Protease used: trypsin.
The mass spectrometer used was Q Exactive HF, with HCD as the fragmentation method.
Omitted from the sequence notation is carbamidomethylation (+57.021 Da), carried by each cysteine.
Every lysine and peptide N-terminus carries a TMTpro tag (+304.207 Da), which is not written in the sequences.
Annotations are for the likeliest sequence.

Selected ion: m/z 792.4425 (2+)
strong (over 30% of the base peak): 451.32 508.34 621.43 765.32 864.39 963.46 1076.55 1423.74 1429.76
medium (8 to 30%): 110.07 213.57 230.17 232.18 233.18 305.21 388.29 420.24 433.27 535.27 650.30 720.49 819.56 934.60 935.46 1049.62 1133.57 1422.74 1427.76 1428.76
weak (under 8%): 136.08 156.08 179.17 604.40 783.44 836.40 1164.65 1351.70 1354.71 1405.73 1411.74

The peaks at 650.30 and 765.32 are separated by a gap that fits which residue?
Delta = 115.02; match: aspartate (D) (residue mass 115.03).

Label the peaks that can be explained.
451.32: y(1) +K
508.34: y(2) +G
621.43: y(3) +I
720.49: y(4) +V
819.56: y(5) +V
934.60: y(6) +D
1049.62: y(7) +D
1164.65: y(8) +D
420.24: b(1) +D
535.27: b(2) +D
650.30: b(3) +D
765.32: b(4) +D
864.39: b(5) +V
963.46: b(6) +V
1076.55: b(7) +I
1133.57: b(8) +G
604.40: y(3)-NH3
836.40: a(5)
935.46: a(6)
783.44: prec-H2O++
305.21: tag ion

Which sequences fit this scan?
DDDDVVIGK
Chance of being right: 99%

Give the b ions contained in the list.
b1, b2, b3, b4, b5, b6, b7 and b8.

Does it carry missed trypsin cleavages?
There are none.